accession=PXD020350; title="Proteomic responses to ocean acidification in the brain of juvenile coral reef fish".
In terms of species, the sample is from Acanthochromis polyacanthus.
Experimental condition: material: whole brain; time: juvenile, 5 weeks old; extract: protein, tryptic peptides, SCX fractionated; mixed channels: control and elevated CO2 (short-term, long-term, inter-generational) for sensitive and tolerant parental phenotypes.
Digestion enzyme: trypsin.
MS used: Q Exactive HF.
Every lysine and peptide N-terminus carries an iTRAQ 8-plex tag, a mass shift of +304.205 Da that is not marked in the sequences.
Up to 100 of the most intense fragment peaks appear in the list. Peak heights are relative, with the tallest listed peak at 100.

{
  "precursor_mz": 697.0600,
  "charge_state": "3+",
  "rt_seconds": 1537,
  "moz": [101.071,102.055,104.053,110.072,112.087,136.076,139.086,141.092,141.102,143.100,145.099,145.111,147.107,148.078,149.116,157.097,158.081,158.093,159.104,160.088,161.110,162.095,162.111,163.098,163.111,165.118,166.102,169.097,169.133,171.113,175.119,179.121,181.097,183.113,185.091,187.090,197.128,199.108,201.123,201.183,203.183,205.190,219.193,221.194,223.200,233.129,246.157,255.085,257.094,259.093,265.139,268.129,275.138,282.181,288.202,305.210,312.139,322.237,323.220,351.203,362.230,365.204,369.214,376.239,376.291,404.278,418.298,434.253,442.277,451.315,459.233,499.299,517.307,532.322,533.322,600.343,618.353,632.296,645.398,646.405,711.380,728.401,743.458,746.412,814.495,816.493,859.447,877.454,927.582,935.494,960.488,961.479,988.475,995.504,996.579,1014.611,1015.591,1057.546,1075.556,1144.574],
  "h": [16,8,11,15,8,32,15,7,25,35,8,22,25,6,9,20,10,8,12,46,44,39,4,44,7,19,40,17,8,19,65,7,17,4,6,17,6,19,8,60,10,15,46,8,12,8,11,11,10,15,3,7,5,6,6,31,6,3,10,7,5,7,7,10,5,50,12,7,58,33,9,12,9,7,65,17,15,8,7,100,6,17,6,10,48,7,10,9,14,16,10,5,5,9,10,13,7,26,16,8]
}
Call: VELPALSPTMQTGTIAR
Reliability: 99%
PTMs: only the fixed ones
Formula: C84[13C]7H157N24[15N]O28S
Share of listed intensity explained: 40%
Backbone bonds with an ion: 13 of 16
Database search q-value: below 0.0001
Assigned peaks:
646.405: b3
533.322: b2
175.119: y1
442.277: y4-H2O
404.278: b1
814.495: b5
305.210: tag ion
1057.546: y10-H2O
728.401: y7-H2O
600.343: y6-H2O
101.071: imm(Q)
1075.556: y10
618.353: y6
927.582: b6
1014.611: b7
499.299: y5-H2O
104.053: imm(M)
246.157: y2
859.447: y8-H2O
746.412: y7
960.488: y9-H2O
517.307: y5
877.454: y8
112.087: imm(R-NH3)
102.055: imm(E)
158.093: y1-NH3
1144.574: y11-H2O
369.214: internal PALS
743.458: b4
282.181: internal LPA
961.479: y9-NH3